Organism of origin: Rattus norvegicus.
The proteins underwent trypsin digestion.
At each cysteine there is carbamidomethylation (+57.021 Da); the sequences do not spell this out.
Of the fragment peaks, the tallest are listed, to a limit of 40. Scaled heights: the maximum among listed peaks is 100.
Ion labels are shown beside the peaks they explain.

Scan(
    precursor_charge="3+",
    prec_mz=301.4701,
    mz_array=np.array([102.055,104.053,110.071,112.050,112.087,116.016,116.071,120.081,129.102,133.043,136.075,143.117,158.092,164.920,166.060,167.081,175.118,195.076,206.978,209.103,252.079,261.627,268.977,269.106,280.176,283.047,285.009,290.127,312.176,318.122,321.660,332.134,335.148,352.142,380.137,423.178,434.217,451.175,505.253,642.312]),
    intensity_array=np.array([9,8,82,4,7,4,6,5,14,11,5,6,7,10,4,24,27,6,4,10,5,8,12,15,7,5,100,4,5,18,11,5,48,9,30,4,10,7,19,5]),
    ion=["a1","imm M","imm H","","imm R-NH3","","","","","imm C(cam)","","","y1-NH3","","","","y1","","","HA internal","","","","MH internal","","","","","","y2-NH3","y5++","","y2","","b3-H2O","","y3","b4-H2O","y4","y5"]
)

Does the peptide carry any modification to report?
No, nothing to report.

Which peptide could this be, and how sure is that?
1. EMHAVCR (prob. 99%)

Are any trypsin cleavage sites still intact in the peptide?
Zero.

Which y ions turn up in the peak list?
y1, y2, y3, y4 and y5.

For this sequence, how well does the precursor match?
m/z calculated: 301.4706. Resulting error: -1.5 ppm.